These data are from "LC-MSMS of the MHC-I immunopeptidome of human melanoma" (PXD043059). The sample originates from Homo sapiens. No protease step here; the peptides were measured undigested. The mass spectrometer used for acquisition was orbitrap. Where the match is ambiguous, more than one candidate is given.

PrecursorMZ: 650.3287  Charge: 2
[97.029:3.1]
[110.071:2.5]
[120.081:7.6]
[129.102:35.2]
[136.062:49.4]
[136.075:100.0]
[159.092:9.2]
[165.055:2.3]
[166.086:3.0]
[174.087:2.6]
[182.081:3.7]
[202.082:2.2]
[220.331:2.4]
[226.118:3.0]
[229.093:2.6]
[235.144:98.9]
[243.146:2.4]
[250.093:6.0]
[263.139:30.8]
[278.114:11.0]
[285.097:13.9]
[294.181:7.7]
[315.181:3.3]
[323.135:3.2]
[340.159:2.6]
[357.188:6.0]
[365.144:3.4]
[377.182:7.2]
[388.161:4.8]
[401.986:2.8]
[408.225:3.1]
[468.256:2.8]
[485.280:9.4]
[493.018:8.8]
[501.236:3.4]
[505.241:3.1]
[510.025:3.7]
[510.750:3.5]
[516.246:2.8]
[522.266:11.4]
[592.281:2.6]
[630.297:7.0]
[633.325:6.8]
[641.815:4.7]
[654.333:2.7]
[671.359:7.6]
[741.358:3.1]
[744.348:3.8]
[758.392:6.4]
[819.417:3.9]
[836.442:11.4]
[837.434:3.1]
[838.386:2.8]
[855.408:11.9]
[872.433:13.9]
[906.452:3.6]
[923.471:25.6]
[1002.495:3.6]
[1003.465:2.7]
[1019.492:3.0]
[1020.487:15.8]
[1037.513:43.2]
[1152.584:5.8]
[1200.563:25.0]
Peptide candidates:
1) VYNSWKNNKF: almost certain, 99%
Mods: none
Elemental formula: C61H86N16O16
Share of listed intensity explained: 63%
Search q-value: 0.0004
Protein match: ATP-dependent RNA helicase DHX8 (DHX8, Q14562)
Protein positions: 1048-1057
Observed mass: 1298.643 Da
What each peak is:
ion	m/z
immonium F	120.08
immonium Y	136.08
immonium W	159.09
y1+	166.09
int(NS-CO)	174.09
int(NS)	202.08
int(NN)	229.09
a2+	235.14
int(KN)	243.15
b2+	263.14
int(YN)	278.11
y2+	294.18
int(WK)	315.18
int(KNN)	357.19
int(YNS)	365.14
b3+	377.18
int(NSW)	388.16
y3+	408.23
int(KNNK)	485.28
y4-NH3+	505.24
y8-NH3++	510.75
y4+	522.27
y9-NH3++	592.28
p-NH3++	641.82
y6-NH3+	819.42
y6+	836.44
y7-NH3+	906.45
y7+	923.47
y8-NH3+	1020.49
y8+	1037.51